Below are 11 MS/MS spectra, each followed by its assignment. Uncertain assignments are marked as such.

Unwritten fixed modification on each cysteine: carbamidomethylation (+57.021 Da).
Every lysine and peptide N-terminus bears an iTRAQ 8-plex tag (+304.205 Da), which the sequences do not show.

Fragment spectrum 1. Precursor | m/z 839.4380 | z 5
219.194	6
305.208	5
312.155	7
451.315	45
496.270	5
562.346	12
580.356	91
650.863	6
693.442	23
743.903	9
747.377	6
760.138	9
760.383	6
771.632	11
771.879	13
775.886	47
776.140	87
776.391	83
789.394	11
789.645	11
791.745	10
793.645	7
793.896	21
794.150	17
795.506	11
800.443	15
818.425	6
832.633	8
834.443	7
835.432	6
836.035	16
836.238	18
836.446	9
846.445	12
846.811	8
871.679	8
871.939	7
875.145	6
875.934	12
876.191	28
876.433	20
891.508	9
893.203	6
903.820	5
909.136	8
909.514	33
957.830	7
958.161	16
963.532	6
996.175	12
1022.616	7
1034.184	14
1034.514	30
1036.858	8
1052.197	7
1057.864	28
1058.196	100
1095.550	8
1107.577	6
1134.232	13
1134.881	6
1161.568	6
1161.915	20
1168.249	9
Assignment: VVDTYDRPVHIPVELHTM[Oxidation]LSTM[Oxidation]NDALDTLEK
P(correct): 75%
Lower-ranked matches: -
Matched peaks:
1058.196 → b(25)+++ isotope
580.356 → y(2)
451.315 → y(1)
909.514 → y(5)
1034.514 → b(24)+++ isotope
1057.864 → b(25)+++
693.442 → y(3)
836.238 → prec-NH3^5 isotope
836.035 → prec-NH3^5
958.161 → b(22)+++ isotope
800.443 → b(11)++
1034.184 → b(24)+++
562.346 → y(2)-H2O
836.446 → prec-NH3^5 2nd isotope
743.903 → b(10)++
891.508 → y(5)-H2O
1095.550 → b(26)+++
957.830 → b(22)+++
1022.616 → y(6)
875.145 → b(20)+++
496.270 → b(10)+++

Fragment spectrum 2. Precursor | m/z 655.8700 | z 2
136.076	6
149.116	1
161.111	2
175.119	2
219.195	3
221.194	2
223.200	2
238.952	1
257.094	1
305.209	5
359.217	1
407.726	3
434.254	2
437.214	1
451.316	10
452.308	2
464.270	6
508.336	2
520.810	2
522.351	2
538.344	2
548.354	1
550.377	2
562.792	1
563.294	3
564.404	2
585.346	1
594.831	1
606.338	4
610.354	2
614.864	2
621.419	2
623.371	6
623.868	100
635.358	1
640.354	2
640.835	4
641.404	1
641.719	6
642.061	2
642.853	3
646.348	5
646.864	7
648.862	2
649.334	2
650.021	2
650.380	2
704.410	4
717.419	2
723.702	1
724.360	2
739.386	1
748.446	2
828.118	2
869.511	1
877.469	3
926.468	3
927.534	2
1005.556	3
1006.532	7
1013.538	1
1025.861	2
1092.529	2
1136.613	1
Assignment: EELM[Oxidation]SLIR
P(correct): 30%
Lower-ranked matches: -
Matched peaks:
623.868 → prec-CH4SO++
646.864 → prec-H2O++
305.209 → intact tag
563.294 → b(2)
877.469 → y(7)
175.119 → y(1)
434.254 → b(1)
748.446 → y(6)
635.358 → y(5)
1136.613 → b(7)

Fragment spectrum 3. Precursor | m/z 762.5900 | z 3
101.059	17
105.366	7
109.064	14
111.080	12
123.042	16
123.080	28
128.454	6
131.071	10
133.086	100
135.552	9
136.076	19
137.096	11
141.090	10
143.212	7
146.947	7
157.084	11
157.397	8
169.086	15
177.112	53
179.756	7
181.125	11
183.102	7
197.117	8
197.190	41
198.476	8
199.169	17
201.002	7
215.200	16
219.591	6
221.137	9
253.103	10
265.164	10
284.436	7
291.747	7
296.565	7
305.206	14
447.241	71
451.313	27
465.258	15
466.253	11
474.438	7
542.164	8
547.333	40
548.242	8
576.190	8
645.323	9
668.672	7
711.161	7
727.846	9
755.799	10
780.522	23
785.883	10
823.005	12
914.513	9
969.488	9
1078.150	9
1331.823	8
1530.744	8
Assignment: no peptide assigned

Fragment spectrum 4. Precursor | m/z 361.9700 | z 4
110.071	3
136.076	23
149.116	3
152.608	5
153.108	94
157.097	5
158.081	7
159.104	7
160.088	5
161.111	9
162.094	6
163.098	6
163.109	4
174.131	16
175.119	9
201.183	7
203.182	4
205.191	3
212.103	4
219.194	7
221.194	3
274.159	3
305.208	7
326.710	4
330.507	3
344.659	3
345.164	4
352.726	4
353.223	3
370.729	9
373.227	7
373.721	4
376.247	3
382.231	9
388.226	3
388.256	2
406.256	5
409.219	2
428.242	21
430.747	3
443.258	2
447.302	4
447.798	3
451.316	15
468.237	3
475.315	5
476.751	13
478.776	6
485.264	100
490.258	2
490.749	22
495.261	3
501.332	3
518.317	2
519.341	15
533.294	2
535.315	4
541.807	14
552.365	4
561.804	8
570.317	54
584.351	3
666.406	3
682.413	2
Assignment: TLYPNTK
P(correct): 90%
Lower-ranked matches: -
Taxon: Phaeodactylum tricornutum
Matched peaks:
136.076 → imm Y
451.316 → y(1)
519.341 → b(2)
382.231 → y(4)++
373.227 → y(4)-H2O++
406.256 → b(1)
373.721 → y(4)-NH3++
552.365 → y(2)
666.406 → y(3)
501.332 → b(2)-H2O
682.413 → b(3)

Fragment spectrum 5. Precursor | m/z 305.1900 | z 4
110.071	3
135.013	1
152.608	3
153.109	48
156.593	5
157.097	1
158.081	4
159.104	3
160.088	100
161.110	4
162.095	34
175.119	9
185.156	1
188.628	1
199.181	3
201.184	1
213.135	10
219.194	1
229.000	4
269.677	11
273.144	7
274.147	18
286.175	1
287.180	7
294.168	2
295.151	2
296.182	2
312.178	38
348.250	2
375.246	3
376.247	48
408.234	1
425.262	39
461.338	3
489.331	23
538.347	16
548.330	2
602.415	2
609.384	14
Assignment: VFELLHR
P(correct): 70%
Lower-ranked matches: -
Matched peaks:
425.262 → y(3)
312.178 → y(2)
538.347 → y(4)
269.677 → y(4)++
213.135 → y(3)++
175.119 → y(1)
156.593 → y(2)++
110.071 → imm H
295.151 → y(2)-NH3
294.168 → y(2)-H2O
408.234 → y(3)-NH3

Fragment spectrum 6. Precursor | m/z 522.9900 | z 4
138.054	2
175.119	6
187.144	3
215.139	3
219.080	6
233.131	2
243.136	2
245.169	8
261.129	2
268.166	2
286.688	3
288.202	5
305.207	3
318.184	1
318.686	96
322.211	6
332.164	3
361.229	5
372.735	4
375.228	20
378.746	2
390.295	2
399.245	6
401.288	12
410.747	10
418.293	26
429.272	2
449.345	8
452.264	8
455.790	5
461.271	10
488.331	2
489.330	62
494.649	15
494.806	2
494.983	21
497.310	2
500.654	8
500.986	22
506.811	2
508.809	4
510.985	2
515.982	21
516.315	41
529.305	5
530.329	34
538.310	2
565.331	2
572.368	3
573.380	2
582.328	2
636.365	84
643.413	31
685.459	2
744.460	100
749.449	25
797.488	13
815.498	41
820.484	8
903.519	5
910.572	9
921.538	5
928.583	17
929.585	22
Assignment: no peptide assigned

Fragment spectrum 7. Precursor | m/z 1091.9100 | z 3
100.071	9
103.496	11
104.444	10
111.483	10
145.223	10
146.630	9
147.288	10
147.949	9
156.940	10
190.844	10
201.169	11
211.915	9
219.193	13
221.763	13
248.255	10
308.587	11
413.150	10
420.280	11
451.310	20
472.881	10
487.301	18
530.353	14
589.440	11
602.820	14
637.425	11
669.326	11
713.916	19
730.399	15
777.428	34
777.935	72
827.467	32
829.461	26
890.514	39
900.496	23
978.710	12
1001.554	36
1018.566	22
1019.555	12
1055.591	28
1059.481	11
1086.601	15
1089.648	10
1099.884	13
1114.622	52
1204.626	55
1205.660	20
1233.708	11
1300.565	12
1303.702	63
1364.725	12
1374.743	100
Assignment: ELTELQADVAPTAGSDSAVLTAVQDLQAR
P(correct): 90%
Lower-ranked matches: -
Taxon: Phaeodactylum tricornutum
Matched peaks:
1374.743 → b(10)
1303.702 → b(9)
1204.626 → b(8)
1114.622 → y(10)
890.514 → b(5)
1001.554 → y(9)
777.428 → b(4)
829.461 → y(7)
900.496 → y(8)
1018.566 → b(6)
487.301 → y(4)

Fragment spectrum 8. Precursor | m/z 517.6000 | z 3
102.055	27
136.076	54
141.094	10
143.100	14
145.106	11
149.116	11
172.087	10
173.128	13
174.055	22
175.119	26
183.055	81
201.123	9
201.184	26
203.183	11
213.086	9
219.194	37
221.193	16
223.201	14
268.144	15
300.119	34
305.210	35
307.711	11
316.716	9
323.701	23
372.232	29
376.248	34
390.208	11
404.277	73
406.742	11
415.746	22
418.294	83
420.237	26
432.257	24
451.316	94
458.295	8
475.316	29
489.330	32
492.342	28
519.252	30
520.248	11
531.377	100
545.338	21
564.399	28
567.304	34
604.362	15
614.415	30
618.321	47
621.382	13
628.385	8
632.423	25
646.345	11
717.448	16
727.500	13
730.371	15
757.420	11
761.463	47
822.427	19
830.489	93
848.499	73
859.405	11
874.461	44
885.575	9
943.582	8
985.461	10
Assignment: DFYEM[Oxidation]LGVTR
P(correct): 85%
Lower-ranked matches: -
Taxon: Phaeodactylum tricornutum
Matched peaks:
136.076 → imm Y
305.210 → intact tag
567.304 → b(2)
102.055 → imm E
175.119 → y(1)
420.237 → b(1)
432.257 → y(4)
545.338 → y(5)
730.371 → b(3)
859.405 → b(4)
757.420 → y(7)-CH4SO

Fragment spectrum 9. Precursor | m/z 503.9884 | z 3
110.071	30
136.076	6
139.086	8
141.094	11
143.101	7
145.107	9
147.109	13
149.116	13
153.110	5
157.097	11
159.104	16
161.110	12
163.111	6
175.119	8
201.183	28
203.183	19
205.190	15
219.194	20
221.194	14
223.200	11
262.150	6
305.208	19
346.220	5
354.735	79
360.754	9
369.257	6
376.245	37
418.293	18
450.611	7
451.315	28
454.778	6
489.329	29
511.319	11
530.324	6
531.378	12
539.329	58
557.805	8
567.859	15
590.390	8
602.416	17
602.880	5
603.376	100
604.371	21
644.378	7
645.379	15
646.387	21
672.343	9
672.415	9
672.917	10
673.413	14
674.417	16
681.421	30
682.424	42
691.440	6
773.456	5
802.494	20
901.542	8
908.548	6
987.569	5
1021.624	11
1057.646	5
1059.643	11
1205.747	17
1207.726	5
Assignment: AILAETRK
P(correct): 65%
Lower-ranked matches: -
Matched peaks:
354.735 → y(3)++
376.245 → b(1)
489.329 → b(2)
451.315 → y(1)
802.494 → b(5)
602.416 → b(3)
567.859 → y(7)++
1021.624 → y(6)
1059.643 → b(7)
511.319 → y(6)++
590.390 → y(2)-NH3
691.440 → y(3)-NH3
908.548 → y(5)
454.778 → y(5)++
530.324 → b(7)++
346.220 → y(3)-NH3++

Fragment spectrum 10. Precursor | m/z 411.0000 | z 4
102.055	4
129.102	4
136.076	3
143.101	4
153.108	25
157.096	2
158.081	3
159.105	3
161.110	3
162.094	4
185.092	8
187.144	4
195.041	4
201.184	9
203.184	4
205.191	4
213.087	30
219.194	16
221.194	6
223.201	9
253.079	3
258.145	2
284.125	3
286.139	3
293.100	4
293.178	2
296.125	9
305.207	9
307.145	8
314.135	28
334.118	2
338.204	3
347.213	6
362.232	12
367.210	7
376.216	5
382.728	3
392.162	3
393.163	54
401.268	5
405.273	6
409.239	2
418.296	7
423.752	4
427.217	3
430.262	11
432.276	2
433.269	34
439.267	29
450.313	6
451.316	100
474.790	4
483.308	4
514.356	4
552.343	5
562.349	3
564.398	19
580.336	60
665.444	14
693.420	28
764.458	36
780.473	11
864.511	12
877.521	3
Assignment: GAFLAPDTLK
P(correct): 99%
Lower-ranked matches: -
Taxon: Phaeodactylum tricornutum
Matched peaks:
451.316 → y(1)
580.336 → b(3)
764.458 → b(5)
433.269 → b(2)
213.087 → int PD
439.267 → y(5)++
693.420 → b(4)
314.135 → int PDT
564.398 → y(2)
665.444 → y(3)
362.232 → b(1)
780.473 → y(4)
430.262 → y(5)-H2O++
296.125 → int PDT-H2O
185.092 → int PD-CO
405.273 → a(2)
552.343 → a(3)
284.125 → int APD
427.217 → int PDTL
877.521 → y(5)

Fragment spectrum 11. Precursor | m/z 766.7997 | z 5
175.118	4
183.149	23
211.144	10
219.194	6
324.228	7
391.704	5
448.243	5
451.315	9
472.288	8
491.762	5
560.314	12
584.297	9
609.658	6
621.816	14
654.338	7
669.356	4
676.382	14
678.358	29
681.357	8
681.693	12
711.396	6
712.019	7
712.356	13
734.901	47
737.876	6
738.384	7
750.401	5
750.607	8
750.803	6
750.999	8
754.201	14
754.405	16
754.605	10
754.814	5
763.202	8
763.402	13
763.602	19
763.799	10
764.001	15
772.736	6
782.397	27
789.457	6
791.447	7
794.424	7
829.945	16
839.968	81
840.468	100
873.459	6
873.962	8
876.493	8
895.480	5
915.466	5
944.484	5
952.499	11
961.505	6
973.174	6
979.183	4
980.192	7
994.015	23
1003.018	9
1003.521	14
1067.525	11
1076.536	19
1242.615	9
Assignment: SFDQISNAVAHIASTGTM[Oxidation]PIILGGDHSIGFPTVR
P(correct): 99%
Lower-ranked matches: -
Taxon: Phaeodactylum tricornutum
Matched peaks:
840.468 → y(16)++ isotope
839.968 → y(16)++
734.901 → y(14)++
678.358 → y(13)++
782.397 → b(4)
183.149 → int PI-CO
994.015 → b(17)-H2O++
1076.536 → b(18)++
763.602 → prec-NH3^5 isotope
829.945 → b(13)++
754.405 → a(4)
764.001 → prec-NH3^5 3rd isotope
621.816 → y(12)++
1003.521 → b(17)++ isotope
676.382 → y(6)
763.402 → prec-NH3^5
560.314 → y(16)+++
1067.525 → b(18)-H2O++
952.499 → b(16)++
763.799 → prec-NH3^5 2nd isotope
211.144 → int PI
1003.018 → b(17)++
584.297 → y(11)-H2O++
1242.615 → y(12)
763.202 → prec-H2O^5
873.962 → b(14)++ isotope
876.493 → y(8)
472.288 → y(4)
791.447 → y(15)++
654.338 → b(3)
794.424 → b(12)++
324.228 → int PII
738.384 → b(11)++ isotope
873.459 → b(14)++
737.876 → b(11)++
789.457 → y(7)
895.480 → b(5)
915.466 → b(15)-NH3++
979.183 → y(29)+++
669.356 → y(13)-H2O++
175.118 → y(1)

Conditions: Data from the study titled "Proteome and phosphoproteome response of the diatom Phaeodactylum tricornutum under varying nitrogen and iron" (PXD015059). The origin of the sample is Phaeodactylum tricornutum. Enzyme: trypsin. Acquisition was done on LTQ Orbitrap Velos.